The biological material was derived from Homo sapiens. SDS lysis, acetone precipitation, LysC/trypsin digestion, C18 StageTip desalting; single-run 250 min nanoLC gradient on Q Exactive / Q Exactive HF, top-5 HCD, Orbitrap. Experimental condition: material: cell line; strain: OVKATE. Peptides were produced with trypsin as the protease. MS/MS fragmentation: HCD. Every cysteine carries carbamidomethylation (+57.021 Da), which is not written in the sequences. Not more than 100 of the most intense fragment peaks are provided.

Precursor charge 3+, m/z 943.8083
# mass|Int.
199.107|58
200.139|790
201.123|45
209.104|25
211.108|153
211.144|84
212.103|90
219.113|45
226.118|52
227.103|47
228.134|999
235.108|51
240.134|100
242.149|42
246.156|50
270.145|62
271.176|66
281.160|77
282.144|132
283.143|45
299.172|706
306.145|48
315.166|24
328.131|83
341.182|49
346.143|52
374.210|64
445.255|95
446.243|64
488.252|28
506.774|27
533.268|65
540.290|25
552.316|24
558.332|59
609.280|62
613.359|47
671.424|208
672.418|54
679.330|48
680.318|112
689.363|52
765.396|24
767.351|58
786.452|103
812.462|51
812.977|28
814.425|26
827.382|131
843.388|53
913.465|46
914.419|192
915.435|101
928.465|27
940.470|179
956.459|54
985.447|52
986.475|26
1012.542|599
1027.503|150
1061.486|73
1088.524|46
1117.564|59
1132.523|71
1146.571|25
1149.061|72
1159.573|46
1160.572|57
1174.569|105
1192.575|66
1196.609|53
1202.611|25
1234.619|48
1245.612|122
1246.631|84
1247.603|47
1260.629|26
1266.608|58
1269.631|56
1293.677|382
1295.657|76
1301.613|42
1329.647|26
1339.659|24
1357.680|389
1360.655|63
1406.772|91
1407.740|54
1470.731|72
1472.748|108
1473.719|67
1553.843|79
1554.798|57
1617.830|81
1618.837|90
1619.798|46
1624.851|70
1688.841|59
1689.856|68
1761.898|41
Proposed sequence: NLAFSPATMAHAFLPTM(ox)PEDLLAQAR [99%]
Mods: oxidation on M17; Calculated monoisotopic mass: 2828.3990 Da; Precursor mass error: +1.5 ppm; Bonds covered: 18 of 25; Protein: E3 ubiquitin-protein ligase RNF213 (RNF213, Q63HN8); Protein positions: 4467-4492; Residues the ladder does not order: N1-L2, P6-A10, P18-E19, A25-R26
Fragment annotation: 228.134: b2, 200.139: a2, 299.172: b3, 1012.542: y9, 1357.680: y12, 1293.677: y12-CH4SO, 671.424: y6, 940.470: y17-NH3^2, 211.108: b2-NH3, 282.144: b3-NH3, 680.318: b13^2, 1472.748: b14, 786.452: y7, 915.435: b9-H2O, 445.255: y4, 1618.837: y14+i, 211.144: int(LP), 328.131: int(PTM(ox)-H2O), 1617.830: y14, 281.160: b3-H2O, 1149.061: y21^2, 1689.856: y15+i, 271.176: a3, 1192.575: y22^2, 533.268: b5, 374.210: y3, 446.243: b4, 609.280: int(PATMAH), 270.145: int(PAT), 1688.841: y15, 558.332: y5, 199.107: int(PT), 1160.572: y10+i, 346.143: int(PTM(ox)), 235.108: int(FS), 246.156: y2, 679.330: y12^2, 306.145: int(AFS), 227.103: int(PE), 1159.573: y10, 913.465: y16^2, 219.113: int(AF), 506.774: y9^2, 1260.629: y11, 986.475: b10-H2O, 209.104: int(AH), 1339.659: y12-H2O